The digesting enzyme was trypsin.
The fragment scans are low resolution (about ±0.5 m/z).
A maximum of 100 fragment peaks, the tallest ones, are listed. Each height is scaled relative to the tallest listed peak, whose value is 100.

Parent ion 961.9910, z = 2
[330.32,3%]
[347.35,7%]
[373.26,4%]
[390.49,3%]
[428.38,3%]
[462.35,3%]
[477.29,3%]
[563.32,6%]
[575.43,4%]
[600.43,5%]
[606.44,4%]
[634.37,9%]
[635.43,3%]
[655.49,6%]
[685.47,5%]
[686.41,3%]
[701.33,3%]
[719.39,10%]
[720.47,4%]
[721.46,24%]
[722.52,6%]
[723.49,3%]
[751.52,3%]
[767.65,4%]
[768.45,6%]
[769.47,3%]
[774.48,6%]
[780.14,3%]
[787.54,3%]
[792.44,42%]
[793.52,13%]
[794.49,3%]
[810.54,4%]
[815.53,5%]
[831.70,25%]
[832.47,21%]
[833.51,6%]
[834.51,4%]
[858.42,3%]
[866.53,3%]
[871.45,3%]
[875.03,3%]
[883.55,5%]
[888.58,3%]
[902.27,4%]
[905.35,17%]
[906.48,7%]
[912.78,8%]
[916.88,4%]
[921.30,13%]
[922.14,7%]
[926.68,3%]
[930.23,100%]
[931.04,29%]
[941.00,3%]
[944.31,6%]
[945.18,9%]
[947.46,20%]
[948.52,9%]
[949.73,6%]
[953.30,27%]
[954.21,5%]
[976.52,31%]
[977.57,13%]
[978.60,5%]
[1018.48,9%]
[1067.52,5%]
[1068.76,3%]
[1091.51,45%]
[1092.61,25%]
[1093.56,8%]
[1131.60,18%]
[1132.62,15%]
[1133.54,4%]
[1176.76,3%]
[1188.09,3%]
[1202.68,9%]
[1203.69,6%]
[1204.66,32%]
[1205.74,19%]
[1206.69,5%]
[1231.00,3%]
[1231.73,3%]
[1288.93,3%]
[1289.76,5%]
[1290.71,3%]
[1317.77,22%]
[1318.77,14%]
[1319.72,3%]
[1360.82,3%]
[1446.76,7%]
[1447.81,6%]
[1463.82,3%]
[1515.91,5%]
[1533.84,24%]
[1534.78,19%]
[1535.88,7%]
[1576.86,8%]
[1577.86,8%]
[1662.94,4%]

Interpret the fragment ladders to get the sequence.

Precursor m/z 961.9910 at 2+ works out to 1921.967 Da neutral mass.

y ladder from the C-terminus, baseline water + proton = 19.018:
y? 347.35: +328.33 = a stretch that the mass alone does not identify
y? 462.35: +115.00 = D
y? 563.32: +100.97 = T
y? 634.37: +71.05 = A
y? 721.46: +87.09 = S
y? 792.44: +70.98 = A
y? 905.35: +112.91 = L/I
y? 976.52: +71.17 = A
y? 1091.51: +114.99 = D
y? 1204.66: +113.15 = L/I
y? 1317.77: +113.11 = L/I
y? 1446.76: +128.99 = E
y? 1533.84: +87.08 = S
Step from the last y ion to MH+: 389.13 = a stretch that the mass alone does not identify

b series read N-terminus first; origin at a proton (1.007):
b? 477.29: +476.28 = a stretch that the mass alone does not identify
b? 719.39: +242.10 = a gap that may be E + L/I, or K/Q + N (this step gives no order)
b? 832.47: +113.08 = L/I
b? 947.46: +114.99 = D
b? 1018.48: +71.02 = A
b? 1131.60: +113.12 = L/I
b? 1202.68: +71.08 = A
b? 1289.76: +87.08 = S
b? 1360.82: +71.06 = A
b? 1576.86: +216.04 = a gap that may be C + L/I, or D + T, or E + S (this step gives no order)
Remainder from the last b ion to MH+ minus water: 328.10 = a stretch that the mass alone does not identify

From these steps alone: <389.13>SELLDALASATD<328.33>. Each L may be isoleucine.

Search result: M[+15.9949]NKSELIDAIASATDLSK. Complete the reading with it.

Gap 389.13 -> M[+15.9949]NK (389.173)
Gap 328.33 -> LSK (328.211)
Total: 1921.967 Da calculated, 1921.967 Da from the precursor.

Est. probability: 99%
Fragment matches: {"y3-NH3": 330.32, "y3": 347.35, "b3-NH3": 373.26, "y4": 462.35, "b4": 477.29, "y5": 563.32, "y6": 634.37, "y6 M+1": 635.43, "b6-H2O": 701.33, "b6": 719.39, "b6 M+1": 720.47, "y7": 721.46, "y7 M+1": 722.52, "y8-H2O": 774.48, "y8": 792.44, "y8 M+1": 793.52, "b7-NH3": 815.53, "y16^2": 831.70, "b7": 832.47, "b7 M+1": 833.51, "y9": 905.35, "y9 M+1": 906.48, "b8": 947.46, "b8 M+1": 948.52, "p-H2O^2": 953.30, "y10": 976.52, "y10 M+1": 977.57, "b9": 1018.48, "y11": 1091.51, "y11 M+1": 1092.61, "b10": 1131.60, "b10 M+1": 1132.62, "b11": 1202.68, "b11 M+1": 1203.69, "y12": 1204.66, "y12 M+1": 1205.74, "b12": 1289.76, "b12 M+1": 1290.71, "y13": 1317.77, "y13 M+1": 1318.77, "b13": 1360.82, "y14": 1446.76, "y14 M+1": 1447.81, "y15-H2O": 1515.91, "y15": 1533.84, "y15 M+1": 1534.78, "b15": 1576.86, "b15 M+1": 1577.86}